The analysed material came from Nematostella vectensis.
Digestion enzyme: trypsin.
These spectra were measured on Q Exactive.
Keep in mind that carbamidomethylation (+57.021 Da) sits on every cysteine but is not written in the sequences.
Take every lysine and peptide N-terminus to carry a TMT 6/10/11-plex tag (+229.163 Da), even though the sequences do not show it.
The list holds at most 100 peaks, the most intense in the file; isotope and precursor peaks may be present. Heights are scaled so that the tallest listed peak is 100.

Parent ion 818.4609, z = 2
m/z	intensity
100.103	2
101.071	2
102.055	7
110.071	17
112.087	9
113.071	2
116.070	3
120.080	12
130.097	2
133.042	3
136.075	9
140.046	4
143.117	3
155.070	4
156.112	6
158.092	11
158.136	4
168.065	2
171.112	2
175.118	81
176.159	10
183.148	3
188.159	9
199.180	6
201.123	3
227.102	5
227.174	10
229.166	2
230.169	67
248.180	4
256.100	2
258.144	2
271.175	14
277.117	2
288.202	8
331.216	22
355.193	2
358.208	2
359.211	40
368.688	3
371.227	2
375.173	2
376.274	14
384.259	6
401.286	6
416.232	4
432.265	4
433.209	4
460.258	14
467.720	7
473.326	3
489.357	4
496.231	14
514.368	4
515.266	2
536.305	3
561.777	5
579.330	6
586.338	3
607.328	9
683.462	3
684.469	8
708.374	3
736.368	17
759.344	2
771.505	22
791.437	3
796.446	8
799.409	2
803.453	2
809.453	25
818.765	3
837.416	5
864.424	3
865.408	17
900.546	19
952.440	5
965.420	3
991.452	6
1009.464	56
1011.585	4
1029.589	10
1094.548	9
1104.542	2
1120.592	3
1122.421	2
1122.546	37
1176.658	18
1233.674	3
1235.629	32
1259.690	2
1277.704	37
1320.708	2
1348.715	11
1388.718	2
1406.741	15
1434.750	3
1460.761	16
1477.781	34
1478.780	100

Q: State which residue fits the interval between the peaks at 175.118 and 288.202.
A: With a residue mass of 113.084, leucine or isoleucine (L/I) matches the gap of 113.084.

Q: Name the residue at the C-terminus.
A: R (arginine).

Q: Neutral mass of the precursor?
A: It comes to 1634.907 Da, via (m/z − 1.00728) × 2.

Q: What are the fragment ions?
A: y1 at 175.118; y2 at 288.202; y3 at 401.286; y4 at 514.368; y6 at 684.469; y7 at 771.505; y8 at 900.546; y9 at 1029.589; y10 at 1176.658; y11 at 1277.704; b1 at 359.211; b2 at 460.258; b3 at 607.328; b4 at 736.368; b5 at 865.408; b6 at 952.440; b7 at 1009.464; b8 at 1122.546; b9 at 1235.629; b10 at 1348.715; y1-17 at 158.092; y2-17 at 271.175; y3-17 at 384.259; y9-18 at 1011.585; y11-18 at 1259.690; b7-18 at 991.452; b8-18 at 1104.542; a1 at 331.216; a2 at 432.265; a3 at 579.330; a4 at 708.374; a5 at 837.416; a8 at 1094.548; prec-18^2 at 809.453; int. GI-28 at 143.117; int. GI at 171.112; int. IL-28 at 199.180; int. IL at 227.174; int. SGI at 258.144; int. FE at 277.117; int. SGIL at 371.227; immonium E at 102.055; immonium R-17 at 112.087; immonium F at 120.080; intact tag at 230.169

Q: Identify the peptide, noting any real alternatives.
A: ETFEESGILLLR
ID confidence: very high
Alternative assignments: none in contention